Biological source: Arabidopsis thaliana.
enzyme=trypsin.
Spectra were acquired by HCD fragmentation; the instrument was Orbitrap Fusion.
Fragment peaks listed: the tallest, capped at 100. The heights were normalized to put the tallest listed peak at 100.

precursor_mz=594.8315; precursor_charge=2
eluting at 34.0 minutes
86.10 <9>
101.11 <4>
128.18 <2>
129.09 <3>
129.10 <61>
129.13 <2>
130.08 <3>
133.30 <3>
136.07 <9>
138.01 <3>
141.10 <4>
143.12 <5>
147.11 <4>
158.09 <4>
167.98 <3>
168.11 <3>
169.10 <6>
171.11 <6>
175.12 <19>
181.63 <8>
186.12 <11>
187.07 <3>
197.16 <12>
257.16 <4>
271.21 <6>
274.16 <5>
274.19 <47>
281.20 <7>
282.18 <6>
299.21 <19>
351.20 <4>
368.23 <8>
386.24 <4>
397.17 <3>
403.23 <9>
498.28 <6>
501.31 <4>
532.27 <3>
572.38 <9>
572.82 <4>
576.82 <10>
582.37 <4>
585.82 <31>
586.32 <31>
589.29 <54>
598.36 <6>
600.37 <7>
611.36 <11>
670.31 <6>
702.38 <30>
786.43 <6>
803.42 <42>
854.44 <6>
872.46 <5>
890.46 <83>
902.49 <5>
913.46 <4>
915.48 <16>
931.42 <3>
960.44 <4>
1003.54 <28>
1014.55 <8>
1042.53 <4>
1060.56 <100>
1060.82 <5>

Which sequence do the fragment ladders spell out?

Precursor m/z = 594.8315, charge = 2+, neutral mass = 1187.648 Da.

y series, reading in from the C-terminus, initial value water plus a proton (19.018):
y1 175.12: +156.10 = R
y2 274.19: +99.07 = V
y3 403.23: +129.04 = E
y4 532.27: +129.04 = E
y5 589.29: +57.02 = G
y6 702.38: +113.09 = L/I
y7 803.42: +101.04 = T
y8 890.46: +87.04 = S
y9 1003.54: +113.08 = L/I
y10 1060.56: +57.02 = G
Gap from the last y ion to MH+: 128.10 = K

The b-ion series, read from the N-terminus, with a start of 1.007 (one proton):
b2 186.12: +185.11 = perhaps G + K (order unknown)
b3 299.21: +113.09 = L/I
b4 386.24: +87.03 = S
b6 600.37: +214.13 = perhaps L/I + T (order unknown)
b 786.43: +186.06 = perhaps W, or A + D, or E + G (order unknown)
b 915.48: +129.05 = E
b 1014.55: +99.07 = V
Spacing between the final b ion and MH+ minus water: 156.10 = R

Record: peptide KGLSTIGEEVR, matched; mass 1187.651 Da, calculated. Note that the steps do not separate L from I.

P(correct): 99%
Ion assignments: 1060.56 = y10; 890.46 = y8; 589.29 = y5; 274.19 = y2; 803.42 = y7; 586.32 = p-17^2; 585.82 = p-18^2; 702.38 = y6; 1003.54 = y9; 175.12 = y1; 299.21 = b3; 915.48 = b9; 186.12 = b2; 86.10 = immonium L/I; 403.23 = y3; 572.38 = a6; 1014.55 = b10; 368.23 = b4-18; 281.20 = b3-18; 600.37 = b6; 786.43 = b8; 169.10 = b2-17; 282.18 = b3-17; 171.11 = internal-GL; 271.21 = a3; 143.12 = internal-GL-28; 158.09 = y1-17; 101.11 = a1; 257.16 = y2-17; 386.24 = b4; 582.37 = b6-18; 187.07 = internal-GE; 532.27 = y4; 168.11 = b2-18